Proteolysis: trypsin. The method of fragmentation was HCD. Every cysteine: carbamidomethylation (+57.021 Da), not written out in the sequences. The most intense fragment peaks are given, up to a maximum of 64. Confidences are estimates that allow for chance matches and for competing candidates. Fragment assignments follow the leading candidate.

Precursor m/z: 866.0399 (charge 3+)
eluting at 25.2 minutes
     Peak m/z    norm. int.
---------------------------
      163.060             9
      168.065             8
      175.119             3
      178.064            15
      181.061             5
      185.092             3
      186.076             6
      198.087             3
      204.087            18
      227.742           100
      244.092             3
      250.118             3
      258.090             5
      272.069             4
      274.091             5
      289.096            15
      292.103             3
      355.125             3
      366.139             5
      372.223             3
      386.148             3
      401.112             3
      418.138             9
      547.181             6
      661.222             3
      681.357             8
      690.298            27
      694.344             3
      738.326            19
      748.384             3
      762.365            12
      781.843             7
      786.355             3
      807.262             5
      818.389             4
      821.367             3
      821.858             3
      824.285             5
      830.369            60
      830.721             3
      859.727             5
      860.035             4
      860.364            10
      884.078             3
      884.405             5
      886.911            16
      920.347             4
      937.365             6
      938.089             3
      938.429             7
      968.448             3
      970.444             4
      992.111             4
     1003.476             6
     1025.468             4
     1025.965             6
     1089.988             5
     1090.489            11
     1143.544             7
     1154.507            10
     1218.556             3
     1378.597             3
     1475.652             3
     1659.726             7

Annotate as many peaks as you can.
y1: 175.119
internal-PS: 185.092
internal-EN: 244.092
internal-PC: 258.090
b2-NH3: 272.069
b2: 289.096
internal-PCQ: 386.148
b3-NH3: 401.112
b3: 418.138
b4: 547.181
b5: 661.222
y7: 690.298
y14 2+: 738.326
y15 2+: 781.843
b6-NH3: 807.262
y8: 818.389
y16-H2O 2+: 821.367
y16-NH3 2+: 821.858
b6: 824.285
y16 2+: 830.369
precursor-H2O 3+: 860.035
precursor-NH3 3+: 860.364
y17 2+: 886.911
b7-NH3: 920.347
b7: 937.365
y18 2+: 968.448
y10: 1003.476
y19 2+: 1025.468
y19 2+ isotope: 1025.965
y20 2+: 1089.988
y11: 1090.489
y21 2+: 1154.507
y12: 1218.556
y13: 1378.597
y14: 1475.652
y16: 1659.726

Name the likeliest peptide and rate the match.
CQEENYLPSPCQSGQKPCGSGGR, probability 0.99

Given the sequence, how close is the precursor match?
Taking 866.0373 as the calculated m/z, the error equals +3.0 ppm.

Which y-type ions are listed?
y1, y7, y8, y10, y11, y12, y13, y14, y15, y16, y17, y18, y19, y20 and y21.

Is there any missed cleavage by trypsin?
No site was missed.

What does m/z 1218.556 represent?
m/z 1218.556 is assigned as y12, that is, the last 12 residues (QSGQKPCGSGGR), charge 1+.